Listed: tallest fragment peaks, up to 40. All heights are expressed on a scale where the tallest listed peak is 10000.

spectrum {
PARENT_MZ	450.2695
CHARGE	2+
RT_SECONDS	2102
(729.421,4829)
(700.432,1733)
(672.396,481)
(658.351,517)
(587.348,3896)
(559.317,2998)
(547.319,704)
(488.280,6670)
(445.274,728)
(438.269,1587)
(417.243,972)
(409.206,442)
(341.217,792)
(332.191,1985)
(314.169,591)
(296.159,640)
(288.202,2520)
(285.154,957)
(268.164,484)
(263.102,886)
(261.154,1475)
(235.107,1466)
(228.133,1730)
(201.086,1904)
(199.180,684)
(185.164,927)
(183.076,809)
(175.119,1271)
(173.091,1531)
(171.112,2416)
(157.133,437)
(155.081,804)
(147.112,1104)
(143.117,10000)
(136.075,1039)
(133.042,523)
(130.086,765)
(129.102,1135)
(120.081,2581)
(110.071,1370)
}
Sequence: GLGINIAGGK, 0.99
Elemental formula: C39H70N12O12
Monoisotopic mass: 898.5236 Da
Precursor error: +0.9 ppm
Matched intensity: 46%
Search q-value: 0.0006
Protein: Protein scribble homolog (LOC116293185, A0A6P8HJ82)
Precursor neutral mass: 898.524 Da
Order taken from the database: G1-L2
Assigned peaks: 129.10 -> y1-H2O+, 130.09 -> y1-NH3+, 143.12 -> a2+, 147.11 -> y1+, 171.11 -> b2+, 228.13 -> b3+, 261.15 -> y3+, 285.15 -> internal-GIN, 332.19 -> y4+, 341.22 -> b4+, 445.27 -> y5+, 559.32 -> y6+, 672.40 -> y7+, 729.42 -> y8+

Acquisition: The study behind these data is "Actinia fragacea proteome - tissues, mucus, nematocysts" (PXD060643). The specimen is from Actinia fragacea. Conditions of this sample: extract: SDT buffer protein extract, trypsin digest. The sample was digested using trypsin. The experiment used Q Exactive HF as its mass spectrometer.